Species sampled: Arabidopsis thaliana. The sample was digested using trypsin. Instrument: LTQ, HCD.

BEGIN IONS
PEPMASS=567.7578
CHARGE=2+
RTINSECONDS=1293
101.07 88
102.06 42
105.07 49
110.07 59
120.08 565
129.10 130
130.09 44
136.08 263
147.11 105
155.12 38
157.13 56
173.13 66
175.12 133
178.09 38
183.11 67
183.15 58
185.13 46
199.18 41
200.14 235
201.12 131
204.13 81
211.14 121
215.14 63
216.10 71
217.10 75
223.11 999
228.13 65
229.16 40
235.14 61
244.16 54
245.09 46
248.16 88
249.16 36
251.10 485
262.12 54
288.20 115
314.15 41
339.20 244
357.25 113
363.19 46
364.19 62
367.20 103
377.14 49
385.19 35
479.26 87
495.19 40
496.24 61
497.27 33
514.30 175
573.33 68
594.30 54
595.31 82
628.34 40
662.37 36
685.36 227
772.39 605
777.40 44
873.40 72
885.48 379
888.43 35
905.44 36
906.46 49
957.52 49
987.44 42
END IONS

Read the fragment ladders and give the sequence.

Precursor m/z = 567.7578, charge = 2+, neutral mass = 1133.501 Da.

In the y series, reading runs from the C-terminus and begins at water plus a proton (19.018):
y1 147.11: +128.09 = K
y2 204.13: +57.02 = G
y3 367.20: +163.07 = Y
y4 496.24: +129.04 = E
y5 595.31: +99.07 = V
y7 873.40: +278.09 = a mass that would fit D + Y, or F + M, or M + M(+15.99)
y8 987.44: +114.04 = N
The whole peptide (MH+) lies 147.07 above the last y ion, matching F

b-ion ladder, read starting at the N-terminus, from a single proton (1.007):
b2 262.12: +261.11 = a mass that would fit F + N
b3 377.14: +115.02 = D

The complement of y 595.31 lies 163.07 from b 377.14: Y

The matched peptide is FNDYVEYGK, calculated mass 1133.503 Da.

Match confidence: 99%
Matched peaks:
y1 +K: 147.11
y2 +G: 204.13
y3 +Y: 367.20
y4 +E: 496.24
y5 +V: 595.31
y7 +DY: 873.40
y8 +N: 987.44
b2 +FN: 262.12
b3 +D: 377.14
y1-H2O: 129.10
y1-NH3: 130.09
b2-NH3: 245.09
imm(E): 102.06
imm(F): 120.08
imm(Y): 136.08
Probable second peptide in the scan: SYLSGNPEIR [z=2] - y1 175.12, b2 251.10, y2 288.20, b3 364.19, y4 514.30, y5 628.34, y6 685.36, y7 772.39, y8 885.48